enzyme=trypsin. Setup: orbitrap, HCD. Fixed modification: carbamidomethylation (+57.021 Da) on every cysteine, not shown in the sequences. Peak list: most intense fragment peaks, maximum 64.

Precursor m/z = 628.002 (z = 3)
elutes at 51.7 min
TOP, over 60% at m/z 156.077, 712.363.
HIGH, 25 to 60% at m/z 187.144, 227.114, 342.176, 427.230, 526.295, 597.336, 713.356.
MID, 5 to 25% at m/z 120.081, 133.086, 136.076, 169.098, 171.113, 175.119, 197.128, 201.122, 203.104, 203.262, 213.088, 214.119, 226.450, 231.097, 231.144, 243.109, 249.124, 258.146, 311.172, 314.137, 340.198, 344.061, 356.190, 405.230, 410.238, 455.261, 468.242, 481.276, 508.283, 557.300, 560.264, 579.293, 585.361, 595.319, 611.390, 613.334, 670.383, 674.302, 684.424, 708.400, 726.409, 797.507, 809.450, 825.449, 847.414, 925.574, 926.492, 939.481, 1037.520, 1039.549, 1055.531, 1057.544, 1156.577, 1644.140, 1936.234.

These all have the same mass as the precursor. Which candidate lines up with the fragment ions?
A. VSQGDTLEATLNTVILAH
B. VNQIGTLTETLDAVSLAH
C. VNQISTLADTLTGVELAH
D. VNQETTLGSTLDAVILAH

Best fit: B

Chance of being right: 0.99
Assigned peaks:
| m/z | ion |
|---|---|
| 712.36 | y7 |
| 156.08 | y1 |
| 427.23 | y4 |
| 342.18 | b3 |
| 227.11 | y2 |
| 597.34 | y6 |
| 526.30 | y5 |
| 825.45 | y8 |
| 926.49 | y9 |
| 214.12 | b2 |
| 340.20 | y3 |
| 809.45 | b8-H2O |
| 455.26 | b4 |
| 726.41 | b7 |
| 613.33 | b6 |
| 708.40 | b7-H2O |
| 231.10 | int TE |
| 939.48 | b9-NH3 |
| 595.32 | b6-H2O |
| 201.12 | int SL |
| 1055.53 | y10 |
| 1037.52 | y10-H2O |
| 356.19 | int NQI |
| 1039.55 | b10-H2O |
| 1057.54 | b10 |
| 1156.58 | y11 |
| 243.11 | int NQ |
| 258.15 | int AVS |
| 213.09 | int TE-H2O |
| 203.10 | int TE-CO |
| 171.11 | int IG |
| 508.28 | y5-H2O |